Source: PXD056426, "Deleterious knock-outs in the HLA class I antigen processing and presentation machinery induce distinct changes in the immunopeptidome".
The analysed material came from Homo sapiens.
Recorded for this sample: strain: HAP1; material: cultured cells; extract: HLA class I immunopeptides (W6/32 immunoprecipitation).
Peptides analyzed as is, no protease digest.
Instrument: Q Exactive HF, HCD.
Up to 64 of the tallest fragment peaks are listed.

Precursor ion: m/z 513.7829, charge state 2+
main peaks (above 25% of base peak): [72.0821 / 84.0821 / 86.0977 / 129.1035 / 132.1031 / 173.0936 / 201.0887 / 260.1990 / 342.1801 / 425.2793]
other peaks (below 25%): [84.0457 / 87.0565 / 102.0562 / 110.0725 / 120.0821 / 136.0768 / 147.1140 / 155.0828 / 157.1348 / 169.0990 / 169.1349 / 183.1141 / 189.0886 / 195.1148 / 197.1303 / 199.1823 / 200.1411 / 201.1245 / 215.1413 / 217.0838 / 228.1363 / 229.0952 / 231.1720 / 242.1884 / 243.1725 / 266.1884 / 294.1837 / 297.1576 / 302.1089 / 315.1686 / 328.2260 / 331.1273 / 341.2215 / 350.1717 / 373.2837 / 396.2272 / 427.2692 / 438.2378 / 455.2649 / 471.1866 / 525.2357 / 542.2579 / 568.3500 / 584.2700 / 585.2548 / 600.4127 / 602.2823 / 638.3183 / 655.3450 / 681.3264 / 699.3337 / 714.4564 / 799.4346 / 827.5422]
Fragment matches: 132.1031 -> y1 +L; 231.1720 -> y2 +V; 328.2260 -> y3 +P; 425.2793 -> y4 +P; 217.0838 -> b2 +SE; 331.1273 -> b3 +N; 602.2823 -> b6 +ISA; 699.3337 -> b7 +P; 584.2700 -> b6-18; 585.2548 -> b6-17; 681.3264 -> b7-18; 189.0886 -> a2; 294.1837 -> int. PPV; 297.1576 -> int. NIS-18; 315.1686 -> int. NIS; 72.0821 -> imm V; 84.0457 -> imm E-18; 86.0977 -> imm L/I; 87.0565 -> imm N; 102.0562 -> imm E
Suggested sequence: SENISAPPVL
Certainty: 0.99
Mods: none
Molecular formula: C45H75N11O16
Monoisotopic mass: 1025.5393 Da
Precursor error: +11.6 ppm
Intensity explained: 40%
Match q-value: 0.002
Source protein: DmX-like protein 2 (DMXL2, Q8TDJ6)
Neutral mass: 1025.551 Da
Probable co-eluting peptide: AEINNIIKI/2 at m/z 514.32, with 201.0887 -> b2; 260.1990 -> y2; 373.2837 -> y3; 542.2579 -> b5; 600.4127 -> y5; 655.3450 -> b6; 714.4564 -> y6; 827.5422 -> y7